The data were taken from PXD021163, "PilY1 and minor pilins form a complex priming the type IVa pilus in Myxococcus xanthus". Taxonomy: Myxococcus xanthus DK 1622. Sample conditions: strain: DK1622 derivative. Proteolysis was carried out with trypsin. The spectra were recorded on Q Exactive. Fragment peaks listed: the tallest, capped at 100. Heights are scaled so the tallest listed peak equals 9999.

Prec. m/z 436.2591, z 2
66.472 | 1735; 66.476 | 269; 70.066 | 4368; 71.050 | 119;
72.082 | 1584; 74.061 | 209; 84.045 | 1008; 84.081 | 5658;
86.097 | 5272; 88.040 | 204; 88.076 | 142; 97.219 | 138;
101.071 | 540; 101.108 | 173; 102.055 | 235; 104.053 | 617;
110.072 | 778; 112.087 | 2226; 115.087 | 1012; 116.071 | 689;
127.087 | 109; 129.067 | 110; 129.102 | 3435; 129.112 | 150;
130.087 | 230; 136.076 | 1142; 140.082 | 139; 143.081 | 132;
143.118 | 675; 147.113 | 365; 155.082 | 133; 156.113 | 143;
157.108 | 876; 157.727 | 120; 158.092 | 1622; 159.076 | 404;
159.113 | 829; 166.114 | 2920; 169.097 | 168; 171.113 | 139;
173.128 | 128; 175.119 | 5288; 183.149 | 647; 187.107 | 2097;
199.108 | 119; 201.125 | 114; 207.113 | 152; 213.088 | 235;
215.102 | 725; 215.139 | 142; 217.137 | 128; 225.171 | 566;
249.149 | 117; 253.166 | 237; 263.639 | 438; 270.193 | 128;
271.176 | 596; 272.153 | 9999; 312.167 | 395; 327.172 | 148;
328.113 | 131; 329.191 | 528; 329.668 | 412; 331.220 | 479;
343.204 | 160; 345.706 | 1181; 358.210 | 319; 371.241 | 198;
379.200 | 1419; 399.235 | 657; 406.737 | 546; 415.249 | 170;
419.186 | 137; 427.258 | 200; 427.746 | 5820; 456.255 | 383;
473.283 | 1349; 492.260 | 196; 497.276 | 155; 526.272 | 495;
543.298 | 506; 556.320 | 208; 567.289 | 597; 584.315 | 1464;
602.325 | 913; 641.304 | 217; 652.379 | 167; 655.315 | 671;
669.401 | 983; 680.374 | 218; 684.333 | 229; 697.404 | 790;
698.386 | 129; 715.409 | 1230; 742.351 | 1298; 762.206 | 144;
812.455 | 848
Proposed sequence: RLEGQLR (high)
Molecular formula: C36H66N14O11 | Theoretical neutral mass: 870.5035 Da | Precursor error: +0.1 ppm | Matched intensity: 38% | Bonds covered: 6 of 6 | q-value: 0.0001 | From protein: ATPase, AAA family (MXAN_3195, Q1D7H7) | Taxon: Myxococcus xanthus | Residues the ladder does not order: none
Explained peaks:
84.05 Imm-E-H2O
86.10 Imm-L/I
101.07 Imm-Q
102.06 Imm-E
112.09 Imm-R-NH3
129.11 a1
157.11 y1-H2O
158.09 y1-NH3
175.12 y1
253.17 b2-NH3
270.19 b2
271.18 y2-NH3
358.21 y6 2+
371.24 a3
399.24 b3
427.26 p-H2O 2+
427.75 p-NH3 2+
456.26 b4
473.28 y4
556.32 a5
567.29 b5-NH3
584.32 b5
602.33 y5
669.40 a6
680.37 b6-NH3
697.40 b6
698.39 y6-NH3
715.41 y6